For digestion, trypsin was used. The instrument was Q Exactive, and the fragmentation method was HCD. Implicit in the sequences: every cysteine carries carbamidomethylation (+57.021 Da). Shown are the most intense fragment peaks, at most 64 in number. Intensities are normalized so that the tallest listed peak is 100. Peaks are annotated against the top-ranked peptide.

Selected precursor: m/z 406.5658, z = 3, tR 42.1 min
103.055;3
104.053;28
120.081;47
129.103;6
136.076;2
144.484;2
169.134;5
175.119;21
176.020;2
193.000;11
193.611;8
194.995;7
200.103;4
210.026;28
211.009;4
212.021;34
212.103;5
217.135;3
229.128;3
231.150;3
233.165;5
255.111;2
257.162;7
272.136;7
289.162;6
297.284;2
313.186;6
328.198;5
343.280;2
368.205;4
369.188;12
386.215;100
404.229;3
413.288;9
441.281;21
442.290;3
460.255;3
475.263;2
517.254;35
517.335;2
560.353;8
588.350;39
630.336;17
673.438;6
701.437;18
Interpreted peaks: 104.053 -> M immonium, 120.081 -> b3-H2O^2, 175.119 -> y1, 193.611 -> y3^2, 200.103 -> GAA internal, 212.103 -> PN internal, 257.162 -> b3, 272.136 -> y2-NH3, 289.162 -> y2, 313.186 -> GAAL internal, 328.198 -> b4, 368.205 -> y3-H2O, 369.188 -> y3-NH3, 386.215 -> y3, 413.288 -> a5, 441.281 -> b5, 517.254 -> y4, 560.353 -> a6, 588.350 -> b6, 630.336 -> y5, 673.438 -> a7, 701.437 -> b7
Best hit: KGAALFLMPNR [very high, 99%]
Mods: none
Precursor neutral mass: 1216.676 Da
Order taken from the database: K1-A3